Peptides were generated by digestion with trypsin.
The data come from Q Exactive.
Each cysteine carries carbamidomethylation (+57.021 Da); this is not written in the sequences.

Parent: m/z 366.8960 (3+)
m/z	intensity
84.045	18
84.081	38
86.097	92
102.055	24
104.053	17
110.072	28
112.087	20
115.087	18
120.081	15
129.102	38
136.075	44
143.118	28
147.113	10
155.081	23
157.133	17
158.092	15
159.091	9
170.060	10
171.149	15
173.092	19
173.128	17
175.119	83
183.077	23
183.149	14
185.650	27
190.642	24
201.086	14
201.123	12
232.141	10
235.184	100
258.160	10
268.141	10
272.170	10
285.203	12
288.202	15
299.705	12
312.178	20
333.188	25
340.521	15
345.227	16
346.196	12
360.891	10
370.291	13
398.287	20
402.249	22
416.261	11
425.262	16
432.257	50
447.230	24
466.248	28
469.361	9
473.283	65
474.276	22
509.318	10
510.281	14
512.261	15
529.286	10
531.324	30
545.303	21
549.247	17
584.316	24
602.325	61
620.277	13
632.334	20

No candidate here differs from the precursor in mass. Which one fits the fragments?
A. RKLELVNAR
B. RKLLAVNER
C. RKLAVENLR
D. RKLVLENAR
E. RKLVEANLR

Final answer: E, RKLVEANLR.

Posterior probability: 0.99
Fragment annotation:
ion	m/z
immonium E-H2O	84.045
immonium K-NH3	84.081
immonium L/I	86.097
immonium E	102.055
immonium R-NH3	112.087
y1-NH3	158.092
y1	175.119
b3-H2O++	190.642
b2	285.203
y2	288.202
p-H2O+++	360.891
a3	370.291
b3	398.287
y3	402.249
y4	473.283
y5-H2O	584.316
y5	602.325